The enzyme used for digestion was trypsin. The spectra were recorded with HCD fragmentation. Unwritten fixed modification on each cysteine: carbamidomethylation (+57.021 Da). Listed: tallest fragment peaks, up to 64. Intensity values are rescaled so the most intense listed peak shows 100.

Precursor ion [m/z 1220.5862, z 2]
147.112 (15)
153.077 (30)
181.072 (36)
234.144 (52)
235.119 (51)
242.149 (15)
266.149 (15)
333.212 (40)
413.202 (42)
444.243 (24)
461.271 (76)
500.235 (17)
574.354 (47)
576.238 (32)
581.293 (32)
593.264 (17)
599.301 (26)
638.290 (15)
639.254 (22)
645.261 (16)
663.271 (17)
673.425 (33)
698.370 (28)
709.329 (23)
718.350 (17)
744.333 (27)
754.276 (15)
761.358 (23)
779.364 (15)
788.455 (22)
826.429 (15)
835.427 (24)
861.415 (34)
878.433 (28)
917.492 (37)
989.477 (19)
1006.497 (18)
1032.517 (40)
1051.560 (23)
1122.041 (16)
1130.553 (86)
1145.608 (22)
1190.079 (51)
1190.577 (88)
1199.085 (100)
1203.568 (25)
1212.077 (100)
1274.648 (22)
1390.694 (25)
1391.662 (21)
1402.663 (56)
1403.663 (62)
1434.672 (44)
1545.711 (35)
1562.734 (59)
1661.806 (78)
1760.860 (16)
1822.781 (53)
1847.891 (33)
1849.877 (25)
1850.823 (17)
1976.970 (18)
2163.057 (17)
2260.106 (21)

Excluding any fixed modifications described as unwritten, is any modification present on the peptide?
Yes, list carbamylation on the N-terminus.

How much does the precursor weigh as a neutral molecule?
2439.158 Da = 2 × (m/z − 1.00728).

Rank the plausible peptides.
1. (carb)-HPSVESVVQCEIDEDVIQVSK, near certain, 99%

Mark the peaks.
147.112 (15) y1
153.077 (30) a1
181.072 (36) b1
234.144 (52) y2
235.119 (51) unknown
242.149 (15) int. IQ
266.149 (15) unknown
333.212 (40) y3
413.202 (42) int. PSVE
444.243 (24) y4-NH3
461.271 (76) y4
500.235 (17) int. PSVES
574.354 (47) y5
576.238 (32) unknown
581.293 (32) unknown
593.264 (17) b5
599.301 (26) int. PSVESV
638.290 (15) unknown
639.254 (22) unknown
645.261 (16) unknown
663.271 (17) unknown
673.425 (33) y6
698.370 (28) unknown
709.329 (23) y12-NH3^2
718.350 (17) unknown
744.333 (27) unknown
754.276 (15) unknown
761.358 (23) b7-H2O
779.364 (15) b7
788.455 (22) y7
826.429 (15) unknown
835.427 (24) unknown
861.415 (34) unknown
878.433 (28) b8
917.492 (37) y8
989.477 (19) b9-NH3
1006.497 (18) b9
1032.517 (40) y9
1051.560 (23) unknown
1122.041 (16) y20-NH3^2
1130.553 (86) y20^2
1145.608 (22) y10
1190.079 (51) unknown
1190.577 (88) unknown
1199.085 (100) unknown
1203.568 (25) unknown
1212.077 (100) precursor-NH3^2
1274.648 (22) y11
1390.694 (25) unknown
1391.662 (21) unknown
1402.663 (56) unknown
1403.663 (62) unknown
1434.672 (44) y12
1545.711 (35) y13-NH3
1562.734 (59) y13
1661.806 (78) y14
1760.860 (16) y15
1822.781 (53) unknown
1847.891 (33) y16
1849.877 (25) unknown
1850.823 (17) unknown
1976.970 (18) y17
2163.057 (17) y19
2260.106 (21) y20

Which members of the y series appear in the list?
y1, y2, y3, y4, y5, y6, y7, y8, y9, y10, y11, y12, y13, y14, y15, y16, y17, y19 and y20.

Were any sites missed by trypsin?
No, none.